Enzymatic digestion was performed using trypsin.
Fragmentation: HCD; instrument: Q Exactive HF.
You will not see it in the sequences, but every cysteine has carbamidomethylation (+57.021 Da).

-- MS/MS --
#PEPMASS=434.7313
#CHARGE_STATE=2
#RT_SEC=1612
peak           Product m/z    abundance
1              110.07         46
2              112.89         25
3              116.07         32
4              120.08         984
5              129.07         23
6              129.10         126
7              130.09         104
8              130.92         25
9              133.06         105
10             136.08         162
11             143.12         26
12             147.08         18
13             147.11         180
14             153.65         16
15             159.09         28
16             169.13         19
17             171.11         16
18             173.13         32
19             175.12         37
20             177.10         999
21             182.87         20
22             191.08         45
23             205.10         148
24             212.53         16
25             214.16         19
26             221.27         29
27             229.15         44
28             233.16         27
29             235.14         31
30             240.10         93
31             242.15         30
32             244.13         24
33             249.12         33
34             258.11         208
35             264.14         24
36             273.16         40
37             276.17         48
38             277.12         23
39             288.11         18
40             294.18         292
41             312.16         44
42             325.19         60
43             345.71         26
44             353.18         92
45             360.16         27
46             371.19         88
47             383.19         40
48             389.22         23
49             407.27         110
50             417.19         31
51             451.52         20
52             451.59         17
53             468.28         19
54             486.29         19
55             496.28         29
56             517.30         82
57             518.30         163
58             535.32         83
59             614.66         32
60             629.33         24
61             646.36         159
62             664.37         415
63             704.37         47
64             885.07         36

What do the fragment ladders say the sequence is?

The precursor's neutral mass is 867.448 Da, given m/z 434.7313 and charge 2+.

y ladder as read from the C-terminus, with water plus a proton (19.018) as the base:
y1 147.11: +128.09 = K
y2 294.18: +147.07 = F
y3 407.27: +113.09 = L/I
y4 535.32: +128.05 = Q
y5 664.37: +129.05 = E
Subtracting the last y ion from MH+: 204.09 = a gap that may be F + G (this step gives no order)

These singly charged ions give only part of the sequence: [gap 204.09]EQLFK. Each L may be isoleucine.

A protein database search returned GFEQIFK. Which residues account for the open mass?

- GF: calculated 204.090, observed 204.09
Peptide mass: 867.449 Da (calculated).

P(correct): 0.99
Annotated peaks:
177.10: a2
120.08: imm. F
664.37: y5
294.18: y2
258.11: int. EQ
147.11: y1
518.30: y4-NH3
646.36: y5-H2O
205.10: b2
129.10: y1-H2O
407.27: y3
130.09: y1-NH3
240.10: int. EQ-H2O
353.18: int. EQI-H2O
371.19: int. EQI
535.32: y4
276.17: y2-H2O
249.12: int. FE-CO
277.12: int. FE